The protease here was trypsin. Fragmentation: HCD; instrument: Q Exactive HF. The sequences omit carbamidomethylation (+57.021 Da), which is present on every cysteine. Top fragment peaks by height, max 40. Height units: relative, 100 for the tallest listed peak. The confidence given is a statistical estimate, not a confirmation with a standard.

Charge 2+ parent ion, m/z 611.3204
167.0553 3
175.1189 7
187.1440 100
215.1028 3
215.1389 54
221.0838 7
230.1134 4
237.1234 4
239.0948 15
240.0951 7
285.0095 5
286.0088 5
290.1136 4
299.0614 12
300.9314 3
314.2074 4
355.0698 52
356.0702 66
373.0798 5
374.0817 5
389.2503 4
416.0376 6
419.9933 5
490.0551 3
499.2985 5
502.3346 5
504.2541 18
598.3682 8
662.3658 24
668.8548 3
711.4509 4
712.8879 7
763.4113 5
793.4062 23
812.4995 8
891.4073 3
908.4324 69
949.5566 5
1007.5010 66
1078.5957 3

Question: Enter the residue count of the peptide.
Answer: Length: 9 residues.

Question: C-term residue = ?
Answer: Arginine, written R.

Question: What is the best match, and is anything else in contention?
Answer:
#1 TIVDMCLK(+86.04)R (strong, 90%)

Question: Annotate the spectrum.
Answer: y1 (175.12), y2 (389.25), y3 (502.33), y4 (662.37), y5 (793.41), y6 (908.43), y7 (1007.50), y7^2+ (504.25), b2 (215.14), b3 (314.21), y6-17 (891.41), a2 (187.14), int VD (215.10)

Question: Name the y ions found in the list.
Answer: y1, y2, y3, y4, y5, y6 and y7.

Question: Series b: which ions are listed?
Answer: b2 and b3.

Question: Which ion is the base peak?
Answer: m/z 187.1440 is identified as a2, representing the first 2 residues (TI), charge 1+, minus CO.

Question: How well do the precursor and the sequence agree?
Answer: Referenced to the computed m/z of 611.3201, the error is +0.4 ppm.